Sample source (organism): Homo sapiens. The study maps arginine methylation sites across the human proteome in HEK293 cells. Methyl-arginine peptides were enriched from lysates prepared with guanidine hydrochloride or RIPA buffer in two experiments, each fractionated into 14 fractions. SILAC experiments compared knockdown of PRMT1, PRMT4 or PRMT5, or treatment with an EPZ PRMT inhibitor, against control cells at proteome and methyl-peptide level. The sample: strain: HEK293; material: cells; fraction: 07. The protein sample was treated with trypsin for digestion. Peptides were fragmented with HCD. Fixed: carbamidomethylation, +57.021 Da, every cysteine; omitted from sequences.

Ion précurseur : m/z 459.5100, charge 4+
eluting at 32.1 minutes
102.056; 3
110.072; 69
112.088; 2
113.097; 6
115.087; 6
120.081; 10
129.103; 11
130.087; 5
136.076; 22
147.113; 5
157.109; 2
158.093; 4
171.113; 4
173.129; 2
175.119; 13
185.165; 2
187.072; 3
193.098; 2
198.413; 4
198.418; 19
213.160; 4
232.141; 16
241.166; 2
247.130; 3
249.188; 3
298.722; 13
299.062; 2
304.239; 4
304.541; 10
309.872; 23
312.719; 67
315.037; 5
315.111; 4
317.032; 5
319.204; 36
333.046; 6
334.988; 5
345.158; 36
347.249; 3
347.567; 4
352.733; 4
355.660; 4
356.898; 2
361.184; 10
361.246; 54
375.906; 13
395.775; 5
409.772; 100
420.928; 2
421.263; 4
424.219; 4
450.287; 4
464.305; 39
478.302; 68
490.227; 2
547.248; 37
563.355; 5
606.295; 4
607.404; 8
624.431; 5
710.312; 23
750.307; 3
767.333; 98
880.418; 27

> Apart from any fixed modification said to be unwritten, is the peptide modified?
No, nothing to report.

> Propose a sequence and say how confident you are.
RRIVVPPHLGYGEEGR
Assignment confidence: 99%

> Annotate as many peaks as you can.
102.06 imm. E | 110.07 imm. H | 112.09 imm. R-NH3 | 136.08 imm. Y | 157.11 b2++ | 158.09 y1-NH3 | 171.11 int LG | 175.12 y1 | 185.17 int IV-CO | 187.07 int GE | 213.16 int IV | 232.14 y2 | 241.17 b6+++ | 312.72 b5++ | 319.20 b8+++ | 352.73 b6-NH3++ | 355.66 y6++ | 356.90 b9+++ | 361.18 y3 | 361.25 b6++ | 375.91 b10+++ | 409.77 b7++ | 478.30 b8++ | 490.23 y4 | 547.25 y5 | 563.36 b10++ | 606.30 y11++ | 607.40 b5-NH3 | 624.43 b5 | 710.31 y6 | 750.31 y7-NH3 | 767.33 y7 | 880.42 y8

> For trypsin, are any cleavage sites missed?
No cut occurred after R1 and R2, so the count is 2.

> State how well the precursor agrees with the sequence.
Referenced to the computed m/z of 459.5063, the error is +8.0 ppm.

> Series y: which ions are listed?
y1, y2, y3, y4, y5, y6, y7, y8 and y11.

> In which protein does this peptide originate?
Peptidyl-prolyl cis-trans isomerase FKBP9 (FKBP9, O95302), residues 331 to 346.